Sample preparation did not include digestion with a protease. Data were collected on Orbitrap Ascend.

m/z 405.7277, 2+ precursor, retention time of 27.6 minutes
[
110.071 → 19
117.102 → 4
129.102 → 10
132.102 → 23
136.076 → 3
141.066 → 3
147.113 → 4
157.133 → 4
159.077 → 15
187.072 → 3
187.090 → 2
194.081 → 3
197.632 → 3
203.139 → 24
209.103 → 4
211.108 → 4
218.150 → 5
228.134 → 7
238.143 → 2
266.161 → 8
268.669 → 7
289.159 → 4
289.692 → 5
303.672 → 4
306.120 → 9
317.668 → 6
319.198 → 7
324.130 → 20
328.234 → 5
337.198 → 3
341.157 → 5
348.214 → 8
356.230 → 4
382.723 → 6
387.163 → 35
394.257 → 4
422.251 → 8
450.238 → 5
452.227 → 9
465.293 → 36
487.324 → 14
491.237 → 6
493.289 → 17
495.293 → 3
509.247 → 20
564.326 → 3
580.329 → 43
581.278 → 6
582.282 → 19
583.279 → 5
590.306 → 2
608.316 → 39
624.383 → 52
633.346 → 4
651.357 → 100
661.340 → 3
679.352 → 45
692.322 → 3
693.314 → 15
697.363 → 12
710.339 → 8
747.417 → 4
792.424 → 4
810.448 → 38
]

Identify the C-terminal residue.
Leucine or isoleucine [L/I].

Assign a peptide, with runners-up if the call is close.
1. DAHKGVAL | almost certain

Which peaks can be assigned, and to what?
110.071 = immonium H | 132.102 = y1 | 159.077 = a2 | 187.072 = b2 | 203.139 = y2 | 228.134 = internal-GVA | 306.120 = b3-H2O | 324.130 = b3 | 337.198 = internal-AHK | 348.214 = y7(2+) | 356.230 = internal-KGVA | 422.251 = internal-HKGV | 452.227 = b4 | 487.324 = y5 | 491.237 = b5-H2O | 509.247 = b5 | 590.306 = b6-H2O | 608.316 = b6 | 624.383 = y6 | 651.357 = a7 | 661.340 = b7-H2O | 679.352 = b7 | 810.448 = p

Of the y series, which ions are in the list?
y1, y2, y5, y6 and y7.

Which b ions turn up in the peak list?
b2, b3, b4, b5, b6 and b7.